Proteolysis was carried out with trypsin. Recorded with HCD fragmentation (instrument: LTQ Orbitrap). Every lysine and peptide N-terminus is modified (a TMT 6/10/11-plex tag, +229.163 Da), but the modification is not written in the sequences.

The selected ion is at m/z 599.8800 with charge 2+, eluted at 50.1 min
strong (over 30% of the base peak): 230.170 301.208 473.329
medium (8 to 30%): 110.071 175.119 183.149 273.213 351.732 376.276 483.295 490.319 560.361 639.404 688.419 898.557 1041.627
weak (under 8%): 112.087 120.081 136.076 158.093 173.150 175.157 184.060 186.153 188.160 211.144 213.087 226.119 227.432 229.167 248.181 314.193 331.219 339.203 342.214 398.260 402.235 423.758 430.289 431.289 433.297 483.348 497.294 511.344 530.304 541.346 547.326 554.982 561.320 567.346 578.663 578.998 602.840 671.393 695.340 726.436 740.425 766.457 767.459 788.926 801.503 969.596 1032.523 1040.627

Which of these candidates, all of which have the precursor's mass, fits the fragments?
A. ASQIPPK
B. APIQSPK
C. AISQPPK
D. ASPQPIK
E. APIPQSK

Result: B, APIQSPK.

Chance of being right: 99%
Matched peaks:
* 230.170 = intact tag
* 273.213 = a1
* 301.208 = b1
* 339.203 = int PIQ
* 376.276 = y1
* 398.260 = b2
* 473.329 = y2
* 483.348 = a3
* 511.344 = b3
* 560.361 = y3
* 639.404 = b4
* 671.393 = y4-NH3
* 688.419 = y4
* 726.436 = b5
* 801.503 = y5
* 898.557 = y6